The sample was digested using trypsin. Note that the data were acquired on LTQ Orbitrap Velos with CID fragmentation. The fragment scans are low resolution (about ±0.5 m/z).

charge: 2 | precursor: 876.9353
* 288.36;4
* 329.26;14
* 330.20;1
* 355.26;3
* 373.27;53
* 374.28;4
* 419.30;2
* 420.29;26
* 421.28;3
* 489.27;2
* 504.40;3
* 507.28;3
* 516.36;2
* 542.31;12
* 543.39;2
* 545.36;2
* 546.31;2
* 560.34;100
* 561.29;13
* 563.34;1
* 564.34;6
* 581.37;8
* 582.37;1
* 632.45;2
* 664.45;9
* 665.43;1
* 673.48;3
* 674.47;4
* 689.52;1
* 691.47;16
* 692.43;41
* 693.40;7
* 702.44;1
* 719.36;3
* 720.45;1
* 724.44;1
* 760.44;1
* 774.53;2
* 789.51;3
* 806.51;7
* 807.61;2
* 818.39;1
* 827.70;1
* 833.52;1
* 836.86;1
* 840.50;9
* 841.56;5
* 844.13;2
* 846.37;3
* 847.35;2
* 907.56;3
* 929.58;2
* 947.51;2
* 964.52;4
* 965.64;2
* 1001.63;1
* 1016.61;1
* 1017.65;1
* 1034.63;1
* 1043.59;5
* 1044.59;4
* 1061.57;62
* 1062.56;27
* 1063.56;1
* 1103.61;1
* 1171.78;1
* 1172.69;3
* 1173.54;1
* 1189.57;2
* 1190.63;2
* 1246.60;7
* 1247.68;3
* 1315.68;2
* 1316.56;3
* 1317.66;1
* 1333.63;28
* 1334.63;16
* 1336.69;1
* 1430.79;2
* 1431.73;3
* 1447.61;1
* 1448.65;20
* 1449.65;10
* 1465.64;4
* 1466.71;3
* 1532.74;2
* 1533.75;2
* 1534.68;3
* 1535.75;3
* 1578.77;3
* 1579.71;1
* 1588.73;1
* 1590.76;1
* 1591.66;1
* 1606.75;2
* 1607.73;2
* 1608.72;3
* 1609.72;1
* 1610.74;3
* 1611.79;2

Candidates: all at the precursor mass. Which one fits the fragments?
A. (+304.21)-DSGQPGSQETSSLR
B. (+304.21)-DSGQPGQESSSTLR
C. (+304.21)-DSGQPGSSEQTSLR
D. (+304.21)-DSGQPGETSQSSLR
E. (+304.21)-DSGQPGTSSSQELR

Answer: E ((+304.21)-DSGQPGTSSSQELR). Matched b and y ion counts: 17 for A, 18 for B, 15 for C, 15 for D and 22 for E.

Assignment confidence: 0.99
Peak identities:
mz,ion
1061.57,y10
692.43,b4
1333.63,y13
1062.56,y10 iso1
420.29,b1
1448.65,b12-NH3
1334.63,y13 iso1
1449.65,b12-NH3 iso1
664.45,a4
806.51,y7
693.40,b4 iso1
1246.60,y12
564.34,b3
1043.59,y10-H2O
288.36,y2
1465.64,b12
964.52,y9
674.47,b4-H2O
1247.68,y12 iso1
719.36,y6
507.28,b2
1316.56,y13-NH3
907.56,y8
1578.77,b13
1466.71,b12 iso1
1172.69,y11-NH3
846.37,b6
421.28,b1 iso1
546.31,b3-H2O
1315.68,y13-H2O
632.45,y5
807.61,y7 iso1
965.64,y9 iso1
847.35,b6 iso1
545.36,y4
1317.66,y13-NH3 iso1
720.45,y6 iso1
1579.71,b13 iso1
1336.69,b11
1173.54,y11-NH3 iso1